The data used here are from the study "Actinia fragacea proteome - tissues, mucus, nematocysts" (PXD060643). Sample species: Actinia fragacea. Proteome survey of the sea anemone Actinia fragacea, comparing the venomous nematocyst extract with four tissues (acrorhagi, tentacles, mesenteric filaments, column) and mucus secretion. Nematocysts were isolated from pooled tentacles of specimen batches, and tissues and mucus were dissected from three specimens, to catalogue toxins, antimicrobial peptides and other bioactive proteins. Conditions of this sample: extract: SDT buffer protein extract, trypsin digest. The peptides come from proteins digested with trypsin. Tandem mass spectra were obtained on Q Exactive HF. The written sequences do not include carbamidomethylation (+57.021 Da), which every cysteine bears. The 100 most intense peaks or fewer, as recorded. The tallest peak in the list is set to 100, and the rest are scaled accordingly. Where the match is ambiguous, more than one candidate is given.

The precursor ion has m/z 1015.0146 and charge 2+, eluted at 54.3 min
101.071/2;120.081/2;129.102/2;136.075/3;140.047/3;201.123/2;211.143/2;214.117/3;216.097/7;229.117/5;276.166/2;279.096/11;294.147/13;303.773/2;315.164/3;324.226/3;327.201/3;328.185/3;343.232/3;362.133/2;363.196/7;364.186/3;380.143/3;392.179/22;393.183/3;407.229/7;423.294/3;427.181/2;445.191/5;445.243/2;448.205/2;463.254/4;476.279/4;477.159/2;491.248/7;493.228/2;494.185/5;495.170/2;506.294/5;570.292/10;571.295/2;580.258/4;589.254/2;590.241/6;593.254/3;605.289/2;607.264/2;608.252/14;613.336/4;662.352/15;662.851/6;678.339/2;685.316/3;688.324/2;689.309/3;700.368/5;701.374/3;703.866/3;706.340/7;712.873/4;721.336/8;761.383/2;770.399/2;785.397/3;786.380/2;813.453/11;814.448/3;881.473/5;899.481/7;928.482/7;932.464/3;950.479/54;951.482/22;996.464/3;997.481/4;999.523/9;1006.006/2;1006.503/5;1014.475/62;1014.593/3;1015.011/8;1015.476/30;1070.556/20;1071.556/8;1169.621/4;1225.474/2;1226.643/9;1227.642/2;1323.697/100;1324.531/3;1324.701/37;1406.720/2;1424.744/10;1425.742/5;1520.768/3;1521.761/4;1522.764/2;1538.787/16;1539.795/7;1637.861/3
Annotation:
ion	m/z
y2	276.166
y3	363.196
y4	476.279
y5	613.336
y6	700.368
y7	813.453
y8	928.482
y9	999.523
y10	1070.556
y11	1169.621
y12	1226.643
y13	1323.697
y13 2+	662.352
y14	1424.744
y14 2+	712.873
y15	1538.787
y16	1637.861
b2	279.096
b3	392.179
b4	491.248
b5	605.289
b6	706.340
y14-H2O	1406.720
y14-H2O 2+	703.866
y15-H2O	1520.768
y15-NH3	1521.761
y15-NH3 2+	761.383
b6-H2O	688.324
b6-NH3	689.309
a3	364.186
a4	463.254
a6	678.339
p-H2O 2+	1006.006
p-NH3 2+	1006.503
p 2+	1015.011
LS internal	201.123
VN internal	214.117
NT internal	216.097
DI internal	229.117
VNT internal	315.164
IVN internal	327.201
DIV internal	328.185
immonium Y	136.075
b3 M+1	393.183
y13 2+ M+1	662.851
y6 M+1	701.374
y10 M+1	1071.556
y12 M+1	1227.642
y13 M+1	1324.701
y14 M+1	1425.742
y15-NH3 M+1	1522.764
y15 M+1	1539.795
Peptide call: YDIVNTPGVAADLSHISTR
Confidence: highly likely, 90%
Next best: none in contention
Molecular formula: C88H141N25O30
Calculated mass: 2028.0276 Da
Precursor error: -6.4 ppm
Explained intensity: 56%
From protein: Malate dehydrogenase (LOC116287870, A0A6P8H4G2)
Location: 61-79
Cleavage: one end was not made by the enzyme
Residues whose order the peaks leave open: Y1-D2, T18-R19